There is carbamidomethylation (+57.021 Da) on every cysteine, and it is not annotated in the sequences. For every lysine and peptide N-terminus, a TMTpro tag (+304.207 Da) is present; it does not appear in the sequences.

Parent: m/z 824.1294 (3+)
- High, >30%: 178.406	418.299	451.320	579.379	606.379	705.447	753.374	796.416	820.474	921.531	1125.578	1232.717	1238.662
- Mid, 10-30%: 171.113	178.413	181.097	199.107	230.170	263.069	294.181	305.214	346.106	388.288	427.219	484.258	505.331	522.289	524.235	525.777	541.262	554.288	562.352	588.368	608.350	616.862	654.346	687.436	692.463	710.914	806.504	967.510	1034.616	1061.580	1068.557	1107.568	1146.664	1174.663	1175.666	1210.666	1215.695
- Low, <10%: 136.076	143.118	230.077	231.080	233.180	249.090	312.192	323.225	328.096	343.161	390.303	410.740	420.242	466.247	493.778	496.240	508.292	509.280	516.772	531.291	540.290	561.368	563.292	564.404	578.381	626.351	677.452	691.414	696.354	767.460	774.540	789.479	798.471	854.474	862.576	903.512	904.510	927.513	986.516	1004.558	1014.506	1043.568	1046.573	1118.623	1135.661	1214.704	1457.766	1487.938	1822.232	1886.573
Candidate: LSTVDM(+15.99)TGIPTLDNLQK
Reliability: firm
Modified residues: oxidation on M6
Calculated monoisotopic mass: 2469.3646 Da
Matched intensity: 69%
Backbone bonds with an ion: 16 of 16
Protein match: Phosphatidylglycerophosphatase and protein-tyrosine phosphatase 1 (PTPMT1, Q8WUK0)
Residues: 97-113
Protein's organism: Homo sapiens
Residues the ladder does not order: none
Annotation: 451.320 y1 | 579.379 y2 | 692.463 y3 | 806.504 y4 | 921.531 y5 | 1034.616 y6 | 1135.661 y7 | 1232.717 y8 | 616.862 y8(2+) | 418.299 b1 | 505.331 b2 | 606.379 b3 | 705.447 b4 | 820.474 b5 | 967.510 b6 | 1068.557 b7 | 1125.578 b8 | 1238.662 b9 | 561.368 y2-H2O | 562.352 y2-NH3 | 789.479 y4-NH3 | 904.510 y5-NH3 | 1214.704 y8-H2O | 1215.695 y8-NH3 | 608.350 y8-NH3(2+) | 588.368 b3-H2O | 687.436 b4-H2O | 903.512 b6-CH4SO | 1004.558 b7-CH4SO | 1061.580 b8-CH4SO | 1107.568 b8-H2O | 1174.663 b9-CH4SO | 390.303 a1 | 578.381 a3 | 677.452 a4 | 1210.666 a9 | 143.118 int(GI-CO) | 171.113 int(GI) | 181.097 int(PT-H2O) | 199.107 int(PT) | 230.077 int(DN) | 231.080 int(M(+15.99)T-H2O) | 249.090 int(M(+15.99)T) | 263.069 int(DM(+15.99)) | 294.181 int(IPT-H2O) | 312.192 int(IPT) | 343.161 int(LDN) | 427.219 int(PTLD) | 541.262 int(PTLDN) | 654.346 int(PTLDNL) | 305.214 whole tag | 1175.666 b9-CH4SO M+1

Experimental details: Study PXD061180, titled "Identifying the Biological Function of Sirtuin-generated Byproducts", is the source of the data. Sample origin: Homo sapiens. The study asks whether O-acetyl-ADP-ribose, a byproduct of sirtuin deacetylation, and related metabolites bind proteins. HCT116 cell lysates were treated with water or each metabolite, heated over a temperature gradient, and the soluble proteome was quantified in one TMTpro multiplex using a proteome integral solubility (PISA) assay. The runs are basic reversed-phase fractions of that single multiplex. Experimental condition: strain: HCT116; material: cell lysate; extract: soluble fraction after 48-58 °C heat gradient; multiplexed treatments: water control, O-acetyl-ADP-ribose, ADP-ribose, nicotinamide, NAD, AMP (1 mM each). The digestion used trypsin. The measurements used Orbitrap Fusion Lumos as the mass spectrometer and HCD for fragmentation.